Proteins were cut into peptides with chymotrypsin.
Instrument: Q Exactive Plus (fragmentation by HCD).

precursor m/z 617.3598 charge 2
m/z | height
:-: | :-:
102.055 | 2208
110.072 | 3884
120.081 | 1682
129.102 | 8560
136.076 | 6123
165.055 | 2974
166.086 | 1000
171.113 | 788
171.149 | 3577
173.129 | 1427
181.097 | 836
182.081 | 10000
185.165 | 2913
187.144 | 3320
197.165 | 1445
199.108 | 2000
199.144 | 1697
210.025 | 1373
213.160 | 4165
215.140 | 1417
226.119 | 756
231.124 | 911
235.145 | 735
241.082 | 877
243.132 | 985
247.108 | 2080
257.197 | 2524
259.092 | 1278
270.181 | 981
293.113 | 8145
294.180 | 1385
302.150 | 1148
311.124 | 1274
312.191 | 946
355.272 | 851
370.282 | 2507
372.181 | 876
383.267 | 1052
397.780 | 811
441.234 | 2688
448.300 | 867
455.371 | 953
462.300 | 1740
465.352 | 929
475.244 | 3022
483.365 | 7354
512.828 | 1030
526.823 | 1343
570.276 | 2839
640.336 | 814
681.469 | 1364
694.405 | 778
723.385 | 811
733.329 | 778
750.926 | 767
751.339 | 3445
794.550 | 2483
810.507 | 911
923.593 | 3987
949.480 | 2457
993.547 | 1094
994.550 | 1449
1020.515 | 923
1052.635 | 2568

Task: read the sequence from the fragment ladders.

The precursor's neutral mass is 1232.705 Da, given m/z 617.3598 and charge 2+.

b series, read from the N-terminus, starting from a proton (1.007):
b2 257.197: +256.190 = a mass that would fit K + K
b3 370.282: +113.085 = L/I
b4 483.365: +113.083 = L/I
b6 681.469: +198.104 = possibly P + T (order not shown)
b7 794.550: +113.081 = L/I
b8 923.593: +129.043 = E
b9 1052.635: +129.042 = E
From the end of the b ladder to the whole peptide (MH+, less water): 163.07 = Y

Putting the steps together: <gap 256.190>LL<gap 198.104>LEEY. This is not a full sequence. Each L may be isoleucine.

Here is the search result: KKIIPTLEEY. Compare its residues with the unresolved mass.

256.190: KK, 256.190 by calculation
198.104: PT, 198.100 by calculation
Calculated mass 1232.702 Da; observed 1232.705 Da.

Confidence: 99%
Matched peaks:
mz,ion
182.08,y1
311.12,y2
257.20,b2
370.28,b3
483.37,b4
681.47,b6
794.55,b7
397.78,b7++
923.59,b8
462.30,b8++
1052.64,b9
526.82,b9++
293.11,y2-H2O
465.35,b4-H2O
455.37,a4
171.11,int. PT-CO
181.10,int. PT-H2O
187.14,int. TL-CO
199.11,int. PT
215.14,int. TL
241.08,int. EE-H2O
259.09,int. EE
294.18,int. IPT-H2O
312.19,int. IPT
355.27,int. KII
441.23,int. PTLE
570.28,int. PTLEE
102.06,immonium E
136.08,immonium Y